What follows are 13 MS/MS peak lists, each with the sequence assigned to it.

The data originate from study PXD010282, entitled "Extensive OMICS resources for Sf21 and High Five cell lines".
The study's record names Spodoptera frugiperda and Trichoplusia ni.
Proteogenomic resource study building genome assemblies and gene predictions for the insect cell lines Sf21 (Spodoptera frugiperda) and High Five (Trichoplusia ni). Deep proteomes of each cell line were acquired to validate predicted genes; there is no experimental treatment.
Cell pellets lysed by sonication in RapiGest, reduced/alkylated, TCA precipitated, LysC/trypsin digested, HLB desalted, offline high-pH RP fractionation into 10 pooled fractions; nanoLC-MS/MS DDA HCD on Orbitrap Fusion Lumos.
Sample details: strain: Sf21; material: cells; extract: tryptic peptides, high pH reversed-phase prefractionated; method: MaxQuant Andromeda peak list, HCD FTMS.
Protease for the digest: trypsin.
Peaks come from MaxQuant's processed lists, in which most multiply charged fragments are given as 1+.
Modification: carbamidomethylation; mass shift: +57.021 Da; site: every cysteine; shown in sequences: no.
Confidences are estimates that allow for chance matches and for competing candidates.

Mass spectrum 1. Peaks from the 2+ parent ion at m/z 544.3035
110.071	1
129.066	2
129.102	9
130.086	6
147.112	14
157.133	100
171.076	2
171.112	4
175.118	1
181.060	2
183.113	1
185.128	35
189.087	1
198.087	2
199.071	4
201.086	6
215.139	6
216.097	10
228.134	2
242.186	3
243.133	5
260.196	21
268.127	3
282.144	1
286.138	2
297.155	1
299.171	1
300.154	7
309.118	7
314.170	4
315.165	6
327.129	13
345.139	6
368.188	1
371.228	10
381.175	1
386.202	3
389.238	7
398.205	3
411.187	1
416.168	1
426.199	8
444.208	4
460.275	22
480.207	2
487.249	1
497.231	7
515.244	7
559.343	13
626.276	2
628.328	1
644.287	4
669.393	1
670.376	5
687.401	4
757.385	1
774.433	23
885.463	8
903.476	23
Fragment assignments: 147.112 = y1, 260.196 = y2, 389.238 = y3, 460.275 = y4, 559.343 = y5, 687.401 = y6, 774.433 = y7, 903.476 = y8, 185.128 = b2, 314.170 = b3, 628.328 = b6, 129.102 = y1-H2O, 130.086 = y1-NH3, 242.186 = y2-H2O, 371.228 = y3-H2O, 669.393 = y6-H2O, 670.376 = y6-NH3, 885.463 = y8-H2O, 157.133 = a2, 171.112 = int VA, 198.087 = int SQ-H2O, 201.086 = int AE, 215.139 = int LE-CO, 216.097 = int SQ, 228.134 = int QV, 243.133 = int LE, 282.144 = int VAE-H2O, 297.155 = int SQV-H2O, 299.171 = int QVA, 300.154 = int VAE, 315.165 = int SQV, 327.129 = int ESQ-H2O, 345.139 = int ESQ, 386.202 = int SQVA, 444.208 = int ESQV
Ranking:
1) ALESQVAELK: 99%
Molecular formula: C47H82N12O17
Monoisotopic mass: 1086.5921 Da
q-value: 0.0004
Neutral mass: 1086.592 Da

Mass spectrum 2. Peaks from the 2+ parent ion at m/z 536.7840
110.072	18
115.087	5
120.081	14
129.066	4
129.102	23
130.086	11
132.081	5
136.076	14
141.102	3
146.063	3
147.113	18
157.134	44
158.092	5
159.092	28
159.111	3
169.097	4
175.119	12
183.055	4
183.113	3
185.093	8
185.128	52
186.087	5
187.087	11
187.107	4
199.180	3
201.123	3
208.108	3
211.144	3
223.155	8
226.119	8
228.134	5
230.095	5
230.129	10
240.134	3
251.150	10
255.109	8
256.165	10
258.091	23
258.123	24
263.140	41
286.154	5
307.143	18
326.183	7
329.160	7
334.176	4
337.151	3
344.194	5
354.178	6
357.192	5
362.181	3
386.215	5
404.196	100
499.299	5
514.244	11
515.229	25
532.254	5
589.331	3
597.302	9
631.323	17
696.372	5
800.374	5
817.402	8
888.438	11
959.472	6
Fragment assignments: 147.113 = y1, 307.143 = y2, 404.196 = y3, 532.254 = y4, 631.323 = y5, 817.402 = y6, 888.438 = y7, 959.472 = y8, 185.128 = b2, 256.165 = b3, 129.102 = y1-H2O, 130.086 = y1-NH3, 514.244 = y4-H2O, 515.229 = y4-NH3, 800.374 = y6-NH3, 157.134 = a2, 226.119 = int QP, 228.134 = int VQ, 230.095 = int PC-CO, 230.129 = int AW-CO, 258.091 = int PC, 258.123 = int AW, 286.154 = int WV, 329.160 = int AAW, 357.192 = int AWV, 159.092 = imm(W)
Ranking:
1) LAAWVQPCK: 99%
Molecular formula: C49H77N13O12S
Monoisotopic mass: 1071.5535 Da
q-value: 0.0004
Neutral mass: 1071.553 Da

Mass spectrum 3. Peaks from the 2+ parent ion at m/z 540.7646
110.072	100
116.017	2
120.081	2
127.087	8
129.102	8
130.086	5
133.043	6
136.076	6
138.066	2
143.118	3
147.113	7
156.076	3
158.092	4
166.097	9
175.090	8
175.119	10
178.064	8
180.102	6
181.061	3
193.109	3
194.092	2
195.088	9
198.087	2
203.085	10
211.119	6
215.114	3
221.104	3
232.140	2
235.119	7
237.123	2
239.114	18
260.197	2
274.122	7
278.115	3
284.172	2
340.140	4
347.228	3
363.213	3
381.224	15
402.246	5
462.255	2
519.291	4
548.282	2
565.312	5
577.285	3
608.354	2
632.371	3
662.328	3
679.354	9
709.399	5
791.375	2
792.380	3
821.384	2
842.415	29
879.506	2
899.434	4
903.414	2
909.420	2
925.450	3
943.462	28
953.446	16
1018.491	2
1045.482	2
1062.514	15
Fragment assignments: 175.119 = y1, 232.140 = y2, 402.246 = y4, 565.312 = y5, 679.354 = y6, 842.415 = y7, 943.462 = y8, 239.114 = b2, 158.092 = y1-NH3, 215.114 = y2-NH3, 548.282 = y5-NH3, 662.328 = y6-NH3, 925.450 = y8-H2O, 221.104 = b2-H2O, 211.119 = a2, 278.115 = int YN, 110.072 = imm(H), 136.076 = imm(Y)
Ranking:
1) HTYNYGLGR: 99%
Molecular formula: C48H69N15O14
Monoisotopic mass: 1079.5148 Da
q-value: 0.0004
Neutral mass: 1079.515 Da

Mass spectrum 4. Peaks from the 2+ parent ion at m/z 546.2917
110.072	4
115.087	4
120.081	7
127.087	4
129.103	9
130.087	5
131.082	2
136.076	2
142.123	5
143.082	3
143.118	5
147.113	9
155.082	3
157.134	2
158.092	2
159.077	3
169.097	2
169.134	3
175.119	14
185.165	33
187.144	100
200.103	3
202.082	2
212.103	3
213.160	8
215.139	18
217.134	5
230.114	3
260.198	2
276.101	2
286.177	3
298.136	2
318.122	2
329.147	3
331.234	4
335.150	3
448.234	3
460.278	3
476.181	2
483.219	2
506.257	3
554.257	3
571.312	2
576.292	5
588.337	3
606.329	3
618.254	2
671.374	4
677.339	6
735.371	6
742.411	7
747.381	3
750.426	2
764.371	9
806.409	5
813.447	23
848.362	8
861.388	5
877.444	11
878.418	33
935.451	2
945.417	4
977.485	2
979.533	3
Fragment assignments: 147.113 = y1, 260.198 = y2, 331.234 = y3, 460.278 = y4, 588.337 = y5, 735.371 = y6, 806.409 = y7, 877.444 = y8, 215.139 = b2, 286.177 = b3, 129.103 = y1-H2O, 130.087 = y1-NH3, 571.312 = y5-NH3, 671.374 = y6-CH4SO, 742.411 = y7-CH4SO, 813.447 = y8-CH4SO, 187.144 = a2, 329.147 = int QEA, 476.181 = int AM[Oxidation]QE
Ranking:
1) TIAAM[Oxidation]QEALK: 99%
Molecular formula: C46H82N12O16S
Monoisotopic mass: 1090.5692 Da
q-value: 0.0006
Neutral mass: 1090.569 Da

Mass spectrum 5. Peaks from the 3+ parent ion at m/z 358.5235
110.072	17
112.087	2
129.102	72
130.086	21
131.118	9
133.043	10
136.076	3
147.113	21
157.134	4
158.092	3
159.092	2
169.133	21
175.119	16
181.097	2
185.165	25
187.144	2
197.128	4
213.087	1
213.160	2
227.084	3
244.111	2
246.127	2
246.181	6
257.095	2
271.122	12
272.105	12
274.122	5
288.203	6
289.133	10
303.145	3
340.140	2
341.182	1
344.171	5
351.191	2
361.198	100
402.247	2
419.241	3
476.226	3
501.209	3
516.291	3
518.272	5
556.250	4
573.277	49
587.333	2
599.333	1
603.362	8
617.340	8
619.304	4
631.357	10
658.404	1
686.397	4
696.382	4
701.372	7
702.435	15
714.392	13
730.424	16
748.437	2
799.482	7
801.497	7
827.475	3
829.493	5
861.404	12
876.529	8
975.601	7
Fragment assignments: 175.119 = y1, 361.198 = y2, 476.226 = y3, 573.277 = y4, 701.372 = y5, 351.191 = y5²⁺, 861.404 = y6, 213.160 = b2, 158.092 = y1-NH3, 344.171 = y2-NH3, 556.250 = y4-NH3, 185.165 = a2, 341.182 = int KPD, 501.209 = int CKPD, 112.087 = imm(R-NH3), 133.043 = imm(C(cam)), 159.092 = imm(W)
Ranking:
1) VICKPDWR: 99%
Molecular formula: C48H76N14O12S
Monoisotopic mass: 1072.5488 Da
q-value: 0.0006
Neutral mass: 1072.549 Da

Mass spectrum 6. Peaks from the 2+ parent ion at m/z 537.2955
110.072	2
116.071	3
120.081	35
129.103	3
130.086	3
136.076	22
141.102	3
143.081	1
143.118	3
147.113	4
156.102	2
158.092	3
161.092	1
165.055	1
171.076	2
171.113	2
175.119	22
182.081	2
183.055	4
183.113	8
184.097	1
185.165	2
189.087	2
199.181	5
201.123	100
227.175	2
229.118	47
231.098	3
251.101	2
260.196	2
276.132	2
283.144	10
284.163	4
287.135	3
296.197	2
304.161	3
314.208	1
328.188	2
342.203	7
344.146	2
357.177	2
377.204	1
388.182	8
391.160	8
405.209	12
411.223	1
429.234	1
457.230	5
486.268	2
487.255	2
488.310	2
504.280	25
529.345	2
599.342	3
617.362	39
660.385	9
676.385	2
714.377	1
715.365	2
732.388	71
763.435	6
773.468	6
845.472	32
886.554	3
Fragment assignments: 175.119 = y1, 304.161 = y2, 405.209 = y3, 504.280 = y4, 617.362 = y5, 732.388 = y6, 845.472 = y7, 229.118 = b2, 342.203 = b3, 457.230 = b4, 158.092 = y1-NH3, 287.135 = y2-NH3, 388.182 = y3-NH3, 486.268 = y4-H2O, 487.255 = y4-NH3, 714.377 = y6-H2O, 715.365 = y6-NH3, 201.123 = a2, 314.208 = a3, 429.234 = a4, 199.181 = int LI-CO, 227.175 = int LI, 231.098 = int TE, 328.188 = int DIV
Ranking:
1) DLIDIVTER: 99%
Molecular formula: C46H80N12O17
Monoisotopic mass: 1072.5764 Da
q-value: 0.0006
Neutral mass: 1072.576 Da

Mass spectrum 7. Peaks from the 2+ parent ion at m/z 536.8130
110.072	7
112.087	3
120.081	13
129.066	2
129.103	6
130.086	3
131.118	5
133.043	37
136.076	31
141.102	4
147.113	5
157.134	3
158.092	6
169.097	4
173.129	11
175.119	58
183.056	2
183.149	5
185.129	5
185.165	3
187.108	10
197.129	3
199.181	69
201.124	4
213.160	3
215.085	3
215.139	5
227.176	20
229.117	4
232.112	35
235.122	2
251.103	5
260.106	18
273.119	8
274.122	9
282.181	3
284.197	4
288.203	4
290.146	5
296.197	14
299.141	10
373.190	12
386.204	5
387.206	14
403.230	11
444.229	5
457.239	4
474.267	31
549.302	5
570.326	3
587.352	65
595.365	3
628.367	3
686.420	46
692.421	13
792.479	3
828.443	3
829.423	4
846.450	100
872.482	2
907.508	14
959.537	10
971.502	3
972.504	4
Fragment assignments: 175.119 = y1, 290.146 = y2, 403.230 = y3, 474.267 = y4, 587.352 = y5, 686.420 = y6, 846.450 = y7, 959.537 = y8, 227.176 = b2, 387.206 = b3, 158.092 = y1-NH3, 273.119 = y2-NH3, 386.204 = y3-NH3, 457.239 = y4-NH3, 570.326 = y5-NH3, 828.443 = y7-H2O, 829.423 = y7-NH3, 199.181 = a2, 157.134 = int LA-CO, 185.129 = int LA, 185.165 = int VL-CO, 201.124 = int LD-CO, 213.160 = int VL, 229.117 = int LD, 232.112 = int CV-CO, 260.106 = int CV, 274.122 = int LC, 284.197 = int VLA, 373.190 = int LCV, 444.229 = int CVLA, 112.087 = imm(R-NH3), 133.043 = imm(C(cam))
Ranking:
1) LLCVLALDR: 85%
2) ILCVLAIDR: 15%
Molecular formula: C47H85N13O13S
Monoisotopic mass: 1071.6111 Da
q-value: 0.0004
Neutral mass: 1071.611 Da

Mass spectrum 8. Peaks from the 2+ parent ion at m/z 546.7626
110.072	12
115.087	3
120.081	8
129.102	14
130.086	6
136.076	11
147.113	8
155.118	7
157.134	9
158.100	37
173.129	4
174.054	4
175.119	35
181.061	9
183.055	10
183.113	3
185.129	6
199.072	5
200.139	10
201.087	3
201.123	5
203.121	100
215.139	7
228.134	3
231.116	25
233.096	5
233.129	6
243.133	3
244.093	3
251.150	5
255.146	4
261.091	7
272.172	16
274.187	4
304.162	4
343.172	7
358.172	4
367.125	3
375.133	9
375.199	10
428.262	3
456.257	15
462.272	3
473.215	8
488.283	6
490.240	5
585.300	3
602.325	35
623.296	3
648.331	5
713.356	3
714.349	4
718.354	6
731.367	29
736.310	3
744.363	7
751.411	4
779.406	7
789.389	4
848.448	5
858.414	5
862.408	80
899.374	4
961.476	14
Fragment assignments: 175.119 = y1, 304.162 = y2, 375.199 = y3, 488.283 = y4, 602.325 = y5, 731.367 = y6, 862.408 = y7, 961.476 = y8, 231.116 = b2, 358.172 = y3-NH3, 585.300 = y5-NH3, 713.356 = y6-H2O, 714.349 = y6-NH3, 203.121 = a2, 157.134 = int IA-CO, 185.129 = int IA, 200.139 = int NI-CO, 201.087 = int AE, 228.134 = int NI, 233.096 = int ME-CO, 244.093 = int EN, 261.091 = int ME, 375.133 = int MEN
Ranking:
1) MVMENIAER: 99%
Molecular formula: C44H77N13O15S2
Monoisotopic mass: 1091.5104 Da
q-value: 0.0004
Neutral mass: 1091.511 Da

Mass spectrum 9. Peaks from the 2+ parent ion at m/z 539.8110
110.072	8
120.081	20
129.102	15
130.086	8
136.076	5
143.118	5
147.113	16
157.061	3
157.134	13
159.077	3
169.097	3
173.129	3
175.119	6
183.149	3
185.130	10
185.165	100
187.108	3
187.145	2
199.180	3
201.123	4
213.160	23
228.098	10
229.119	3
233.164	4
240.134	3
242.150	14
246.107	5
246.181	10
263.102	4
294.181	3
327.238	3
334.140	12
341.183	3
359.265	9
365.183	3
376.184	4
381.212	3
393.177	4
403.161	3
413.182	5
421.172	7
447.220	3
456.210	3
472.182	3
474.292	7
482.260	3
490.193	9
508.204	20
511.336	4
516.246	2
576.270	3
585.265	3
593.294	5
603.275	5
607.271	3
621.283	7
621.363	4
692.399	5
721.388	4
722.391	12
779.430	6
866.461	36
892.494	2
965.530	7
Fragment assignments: 147.113 = y1, 246.181 = y2, 359.265 = y3, 474.292 = y4, 621.363 = y5, 692.399 = y6, 779.430 = y7, 866.461 = y8, 965.530 = y9, 213.160 = b2, 129.102 = y1-H2O, 130.086 = y1-NH3, 381.212 = y7-H2O²⁺, 185.165 = a2, 159.077 = int SA, 169.097 = int VS-H2O, 187.108 = int VS, 201.123 = int DI-CO, 228.098 = int SSA-H2O, 229.119 = int DI, 246.107 = int SSA, 263.102 = int FD, 334.140 = int AFD, 376.184 = int FDI, 393.177 = int SSAF, 421.172 = int SAFD, 447.220 = int AFDI, 120.081 = imm(F)
Ranking:
1) IVSSAFDIVK: 99%
Molecular formula: C50H83N11O15
Monoisotopic mass: 1077.6070 Da
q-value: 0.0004
Neutral mass: 1077.607 Da

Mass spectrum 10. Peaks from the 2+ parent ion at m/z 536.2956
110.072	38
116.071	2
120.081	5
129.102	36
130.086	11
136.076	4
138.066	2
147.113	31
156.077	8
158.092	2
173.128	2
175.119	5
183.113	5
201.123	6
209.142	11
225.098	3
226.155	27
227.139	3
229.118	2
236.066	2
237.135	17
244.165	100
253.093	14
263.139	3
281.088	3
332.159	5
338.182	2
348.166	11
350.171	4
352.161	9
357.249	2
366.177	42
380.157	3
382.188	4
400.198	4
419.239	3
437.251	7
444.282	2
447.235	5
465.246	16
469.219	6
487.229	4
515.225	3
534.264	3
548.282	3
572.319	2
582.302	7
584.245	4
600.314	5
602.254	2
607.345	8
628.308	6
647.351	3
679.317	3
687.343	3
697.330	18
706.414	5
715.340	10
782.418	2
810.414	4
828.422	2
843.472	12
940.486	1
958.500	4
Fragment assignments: 147.113 = y1, 244.165 = y2, 357.249 = y3, 843.472 = y7, 958.500 = y8, 229.118 = b2, 715.340 = b6, 828.422 = b7, 129.102 = y1-H2O, 130.086 = y1-NH3, 226.155 = y2-H2O, 227.139 = y2-NH3, 940.486 = y8-H2O, 697.330 = b6-H2O, 810.414 = b7-H2O, 201.123 = a2, 687.343 = a6, 487.229 = int FTHT, 110.072 = imm(H), 120.081 = imm(F)
Ranking:
1) LDFTHTLPK: 99%
Molecular formula: C50H78N12O14
Monoisotopic mass: 1070.5760 Da
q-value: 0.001
Neutral mass: 1070.577 Da

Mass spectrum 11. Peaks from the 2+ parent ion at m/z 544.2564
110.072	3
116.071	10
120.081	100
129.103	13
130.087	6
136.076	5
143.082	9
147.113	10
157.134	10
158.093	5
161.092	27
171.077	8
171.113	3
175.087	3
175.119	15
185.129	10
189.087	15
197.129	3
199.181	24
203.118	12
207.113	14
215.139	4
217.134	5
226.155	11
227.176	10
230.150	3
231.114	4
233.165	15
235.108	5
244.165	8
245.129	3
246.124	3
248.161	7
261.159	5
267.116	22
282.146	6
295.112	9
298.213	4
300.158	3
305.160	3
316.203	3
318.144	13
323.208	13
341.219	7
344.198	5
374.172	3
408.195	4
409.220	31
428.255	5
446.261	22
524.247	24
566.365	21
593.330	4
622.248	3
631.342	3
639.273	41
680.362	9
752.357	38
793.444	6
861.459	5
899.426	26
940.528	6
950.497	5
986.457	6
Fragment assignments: 175.119 = y1, 409.220 = y3, 524.247 = y4, 639.273 = y5, 752.357 = y6, 899.426 = y7, 986.457 = y8, 189.087 = b2, 158.093 = y1-NH3, 305.160 = y2-NH3, 622.248 = y5-NH3, 171.077 = b2-H2O, 318.144 = b3-H2O, 161.092 = a2, 207.113 = int SF-CO, 233.165 = int FL-CO, 235.108 = int SF, 261.159 = int FL, 120.081 = imm(F)
Ranking:
1) TSFLDDSFR: 99%
Molecular formula: C48H70N12O17
Monoisotopic mass: 1086.4982 Da
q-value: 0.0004
Neutral mass: 1086.498 Da

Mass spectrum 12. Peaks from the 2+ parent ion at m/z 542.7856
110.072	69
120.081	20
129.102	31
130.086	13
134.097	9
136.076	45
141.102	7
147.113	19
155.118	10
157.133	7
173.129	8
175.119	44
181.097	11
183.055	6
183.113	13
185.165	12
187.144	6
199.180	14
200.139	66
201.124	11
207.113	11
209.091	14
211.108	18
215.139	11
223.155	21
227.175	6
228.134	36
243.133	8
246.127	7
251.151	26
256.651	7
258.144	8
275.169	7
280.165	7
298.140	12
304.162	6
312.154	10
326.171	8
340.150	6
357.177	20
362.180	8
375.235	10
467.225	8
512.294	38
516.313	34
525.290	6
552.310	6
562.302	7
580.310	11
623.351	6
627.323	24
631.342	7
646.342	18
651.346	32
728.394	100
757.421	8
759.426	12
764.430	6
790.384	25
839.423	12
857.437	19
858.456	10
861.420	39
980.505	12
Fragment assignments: 175.119 = y1, 304.162 = y2, 516.313 = y4, 631.342 = y5, 728.394 = y6, 857.437 = y7, 228.134 = b2, 357.177 = b3, 839.423 = y7-H2O, 211.108 = b2-NH3, 340.150 = b3-NH3, 200.139 = a2, 326.171 = int PDL
Ranking:
1) NLEPDLVER: 99%
Molecular formula: C46H77N13O17
Monoisotopic mass: 1083.5560 Da
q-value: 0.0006
Neutral mass: 1083.557 Da

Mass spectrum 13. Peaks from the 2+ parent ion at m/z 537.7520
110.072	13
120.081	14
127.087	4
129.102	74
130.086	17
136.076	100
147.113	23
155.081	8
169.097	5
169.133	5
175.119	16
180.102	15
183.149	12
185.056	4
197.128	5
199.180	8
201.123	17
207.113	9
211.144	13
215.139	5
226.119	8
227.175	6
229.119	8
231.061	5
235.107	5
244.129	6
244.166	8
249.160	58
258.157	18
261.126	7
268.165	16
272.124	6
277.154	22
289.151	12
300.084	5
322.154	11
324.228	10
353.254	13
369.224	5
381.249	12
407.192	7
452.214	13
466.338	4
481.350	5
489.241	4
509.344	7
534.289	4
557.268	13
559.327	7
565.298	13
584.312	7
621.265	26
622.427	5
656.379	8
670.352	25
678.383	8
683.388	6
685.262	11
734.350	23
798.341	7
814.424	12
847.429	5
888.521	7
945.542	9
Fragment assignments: 175.119 = y1, 322.154 = y2, 685.262 = y5, 798.341 = y6, 277.154 = b2, 258.157 = y2-CH4SO, 621.265 = y5-CH4SO, 734.350 = y6-CH4SO, 847.429 = y7-CH4SO, 249.160 = a2, 136.076 = imm(Y)
Ranking:
1) YLITM[Oxidation]DM[Oxidation]R: 98%
Molecular formula: C45H75N11O15S2
Monoisotopic mass: 1073.4886 Da
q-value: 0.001
Neutral mass: 1073.489 Da